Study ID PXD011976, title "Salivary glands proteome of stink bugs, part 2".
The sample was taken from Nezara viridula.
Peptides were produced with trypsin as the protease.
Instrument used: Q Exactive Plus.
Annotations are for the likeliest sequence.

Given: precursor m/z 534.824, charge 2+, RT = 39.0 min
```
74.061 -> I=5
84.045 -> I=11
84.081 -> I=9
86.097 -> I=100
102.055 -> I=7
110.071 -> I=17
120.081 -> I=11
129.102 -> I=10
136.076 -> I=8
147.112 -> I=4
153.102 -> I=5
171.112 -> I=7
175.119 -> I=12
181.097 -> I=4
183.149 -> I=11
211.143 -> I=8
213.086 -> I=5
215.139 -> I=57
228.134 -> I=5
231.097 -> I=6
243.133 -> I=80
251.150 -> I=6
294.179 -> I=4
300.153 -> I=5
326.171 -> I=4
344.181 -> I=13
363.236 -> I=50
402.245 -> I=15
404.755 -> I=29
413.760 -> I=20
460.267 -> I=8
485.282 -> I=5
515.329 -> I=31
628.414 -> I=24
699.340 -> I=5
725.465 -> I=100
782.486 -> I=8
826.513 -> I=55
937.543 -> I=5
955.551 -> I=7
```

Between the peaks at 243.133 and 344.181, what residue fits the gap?
The match is threonine (T): gap 101.048, residue mass 101.048.

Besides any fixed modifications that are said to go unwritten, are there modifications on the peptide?
No, nothing to report.

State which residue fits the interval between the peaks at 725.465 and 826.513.
A difference of 101.048 is observed; it matches threonine (T), residue mass 101.048.

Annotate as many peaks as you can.
y1 +R at 175.119, y3 +NI at 402.245, y4 +L at 515.329, y5 +L at 628.414, y6 +P at 725.465, y6^2 at 363.236, y7 +T at 826.513, y7^2 at 413.760, y8 +E at 955.551, b2 +LE at 243.133, b3 +T at 344.181, y7-H2O^2 at 404.755, y8-H2O at 937.543, b3-H2O at 326.171, a2 at 215.139, int. PL-CO at 183.149, int. PL at 211.143, int. ET-H2O at 213.086, int. LN at 228.134, int. ET at 231.097, imm. T at 74.061, imm. E-H2O at 84.045, imm. L/I at 86.097, imm. E at 102.055

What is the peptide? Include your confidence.
LETPLLNIR [99%]

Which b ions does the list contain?
b2 and b3.

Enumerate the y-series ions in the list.
y1, y3, y4, y5, y6, y7 and y8.